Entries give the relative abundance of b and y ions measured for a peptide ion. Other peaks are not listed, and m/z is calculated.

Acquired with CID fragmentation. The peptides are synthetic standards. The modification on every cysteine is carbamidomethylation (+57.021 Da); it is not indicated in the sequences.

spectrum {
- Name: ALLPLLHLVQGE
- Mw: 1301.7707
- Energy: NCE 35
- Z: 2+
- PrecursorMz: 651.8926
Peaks
1155.725/0.05 = b11
1118.657/0.05 = y10
1098.703/0.43 = b10
1005.573/0.86 = y9
970.645/1.00 = b9
908.520/0.01 = y8
871.576/0.10 = b8
795.436/0.05 = y7
758.492/0.02 = b7
682.352/0.10 = y6
621.433/0.20 = b6
616.374/0.09 = y11 2+
578.366/0.35 = b11 2+
559.832/0.47 = y10 2+
549.855/0.60 = b10 2+
545.293/0.06 = y5
508.349/0.09 = b5
503.290/0.69 = y9 2+
485.826/0.11 = b9 2+
454.764/0.02 = y8 2+
436.292/0.02 = b8 2+
432.209/0.06 = y4
398.222/0.01 = y7 2+
395.265/0.01 = b4
379.750/0.01 = b7 2+
333.140/0.30 = y3
298.213/0.21 = b3
205.082/0.06 = y2
185.128/0.01 = b2
}

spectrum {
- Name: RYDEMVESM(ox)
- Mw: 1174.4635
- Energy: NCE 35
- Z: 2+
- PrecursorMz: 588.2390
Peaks
1010.425/0.26 = b8
923.393/0.70 = b7
794.350/1.00 = b6
741.279/0.02 = y6
695.282/0.28 = b5
612.237/0.05 = y5
564.241/0.08 = b4
505.716/0.05 = b8 2+
481.196/0.15 = y4
435.199/0.03 = b3
382.128/0.28 = y3
282.624/0.02 = b4 2+
253.085/0.34 = y2
166.053/0.02 = y1
}

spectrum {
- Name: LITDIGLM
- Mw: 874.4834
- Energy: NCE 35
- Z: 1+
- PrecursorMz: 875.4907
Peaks
762.407/0.03 = y7
726.440/1.00 = b7
649.323/0.08 = y6
613.356/0.38 = b6
556.334/0.24 = b5
548.275/0.03 = y5
443.250/0.14 = b4
433.248/0.04 = y4
}